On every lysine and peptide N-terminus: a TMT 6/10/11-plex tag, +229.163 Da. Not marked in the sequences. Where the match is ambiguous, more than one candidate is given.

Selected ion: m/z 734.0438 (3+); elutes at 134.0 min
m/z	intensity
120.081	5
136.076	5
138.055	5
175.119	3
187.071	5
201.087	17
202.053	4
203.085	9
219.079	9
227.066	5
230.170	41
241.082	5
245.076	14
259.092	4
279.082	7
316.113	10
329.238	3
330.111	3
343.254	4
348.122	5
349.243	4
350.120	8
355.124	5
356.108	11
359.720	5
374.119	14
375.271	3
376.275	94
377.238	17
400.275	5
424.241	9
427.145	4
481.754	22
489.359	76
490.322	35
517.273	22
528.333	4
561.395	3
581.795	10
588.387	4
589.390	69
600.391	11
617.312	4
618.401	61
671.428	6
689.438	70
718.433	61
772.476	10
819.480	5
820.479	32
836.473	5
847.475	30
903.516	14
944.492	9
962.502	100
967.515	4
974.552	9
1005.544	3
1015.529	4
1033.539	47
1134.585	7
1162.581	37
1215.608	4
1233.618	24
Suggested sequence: FLVEEDAEAM(+15.99)MAELK
Assignment confidence: 0.70
Alternative assignments: FLVEEDAEAMM(+15.99)AELK (0.20)
Too few site-determining ions to place the modification firmly.
Assigned peaks for the leading candidate:
120.081	5	F immonium
136.076	5	n/a
138.055	5	n/a
175.119	3	n/a
187.071	5	DA internal
201.087	17	AE internal
202.053	4	n/a
203.085	9	MA internal
219.079	9	AM(+15.99) internal
227.066	5	ED-H2O internal
230.170	41	tag ion
241.082	5	EE-H2O internal
245.076	14	ED internal
259.092	4	EE internal
279.082	7	M(+15.99)M internal
316.113	10	EDA internal
329.238	3	n/a
330.111	3	EAM(+15.99)-H2O internal
343.254	4	n/a
348.122	5	EAM(+15.99) internal
349.243	4	a1
350.120	8	AM(+15.99)M internal
355.124	5	n/a
356.108	11	EED-H2O internal
359.720	5	n/a
374.119	14	EED internal
375.271	3	n/a
376.275	94	y1
377.238	17	b1
400.275	5	n/a
424.241	9	n/a
427.145	4	n/a
481.754	22	n/a
489.359	76	y2
490.322	35	b2
517.273	22	n/a
528.333	4	n/a
561.395	3	a3
581.795	10	n/a
588.387	4	n/a
589.390	69	b3
600.391	11	y3-H2O
617.312	4	n/a
618.401	61	y3
671.428	6	y4-H2O
689.438	70	y4
718.433	61	b4
772.476	10	n/a
819.480	5	a5
820.479	32	y5
836.473	5	n/a
847.475	30	b5
903.516	14	y6-CH4SO
944.492	9	b6-H2O
962.502	100	b6
967.515	4	y6
974.552	9	y7-CH4SO
1005.544	3	a7
1015.529	4	b7-H2O
1033.539	47	b7
1134.585	7	a8
1162.581	37	b8
1215.608	4	b9-H2O
1233.618	24	b9

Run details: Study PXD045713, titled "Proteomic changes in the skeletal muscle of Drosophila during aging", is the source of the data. The sample was sourced from Drosophila melanogaster. For digestion, trypsin was used. The instrument was Orbitrap Fusion, and the fragmentation method was HCD.